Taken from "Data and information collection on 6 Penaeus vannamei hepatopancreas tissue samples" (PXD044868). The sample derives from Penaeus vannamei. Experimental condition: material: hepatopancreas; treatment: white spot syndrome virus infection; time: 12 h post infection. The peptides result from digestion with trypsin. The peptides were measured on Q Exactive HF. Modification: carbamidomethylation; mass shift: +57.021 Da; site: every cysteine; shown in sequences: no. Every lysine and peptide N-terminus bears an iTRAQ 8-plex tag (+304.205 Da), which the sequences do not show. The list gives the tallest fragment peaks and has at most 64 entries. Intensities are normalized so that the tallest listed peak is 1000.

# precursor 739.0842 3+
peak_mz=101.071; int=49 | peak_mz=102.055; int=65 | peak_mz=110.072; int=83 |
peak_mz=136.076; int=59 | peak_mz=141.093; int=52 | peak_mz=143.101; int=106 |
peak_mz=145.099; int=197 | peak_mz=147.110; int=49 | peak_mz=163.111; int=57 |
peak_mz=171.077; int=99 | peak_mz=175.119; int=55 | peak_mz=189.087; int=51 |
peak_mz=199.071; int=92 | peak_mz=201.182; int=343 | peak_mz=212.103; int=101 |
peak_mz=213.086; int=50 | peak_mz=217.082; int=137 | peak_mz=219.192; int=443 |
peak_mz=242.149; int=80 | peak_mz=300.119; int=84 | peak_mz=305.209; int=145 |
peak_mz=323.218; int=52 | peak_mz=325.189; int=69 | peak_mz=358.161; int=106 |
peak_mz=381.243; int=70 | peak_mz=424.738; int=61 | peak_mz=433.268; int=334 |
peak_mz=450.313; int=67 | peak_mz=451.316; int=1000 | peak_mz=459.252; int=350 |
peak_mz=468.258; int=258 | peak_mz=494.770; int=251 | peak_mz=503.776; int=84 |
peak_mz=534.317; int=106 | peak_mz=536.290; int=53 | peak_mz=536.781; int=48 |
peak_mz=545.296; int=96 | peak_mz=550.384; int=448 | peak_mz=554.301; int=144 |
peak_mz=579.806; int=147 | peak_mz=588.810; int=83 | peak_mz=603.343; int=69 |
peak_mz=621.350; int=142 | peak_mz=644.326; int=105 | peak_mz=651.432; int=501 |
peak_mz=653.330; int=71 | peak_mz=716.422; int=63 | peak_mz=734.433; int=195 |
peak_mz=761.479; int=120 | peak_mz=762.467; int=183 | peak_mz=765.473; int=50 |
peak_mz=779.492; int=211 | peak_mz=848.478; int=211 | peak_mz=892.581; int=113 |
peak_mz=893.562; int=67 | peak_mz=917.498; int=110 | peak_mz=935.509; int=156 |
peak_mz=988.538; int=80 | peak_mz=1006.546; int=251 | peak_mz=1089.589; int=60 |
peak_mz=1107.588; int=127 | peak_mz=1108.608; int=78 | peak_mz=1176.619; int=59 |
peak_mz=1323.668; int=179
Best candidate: QTSLNSATSELQTVK [0.99]
Elemental formula: C80[13C]14H163N25[15N]2O33
Calculated monoisotopic mass: 2214.2317 Da
Mass error: -0.4 ppm
Bonds covered: 13 of 14
Neutral mass: 2214.231 Da
Peak identities: 451.316 y1; 550.384 y2; 651.432 y3; 779.492 y4; 892.581 y5; 433.268 b1; 534.317 b2; 621.350 b3; 734.433 b4; 848.478 b5; 935.509 b6; 1006.546 b7; 1107.588 b8; 1323.668 b10; 761.479 y4-H2O; 762.467 y4-NH3; 381.243 y4-H2O^2; 603.343 b3-H2O; 716.422 b4-H2O; 917.498 b6-H2O; 988.538 b7-H2O; 1089.589 b8-H2O; 1176.619 b9-H2O; 171.077 internal TS-H2O; 189.087 internal TS; 199.071 internal SE-H2O; 217.082 internal SE; 242.149 internal LQ; 101.071 immonium Q; 102.055 immonium E; 305.209 intact tag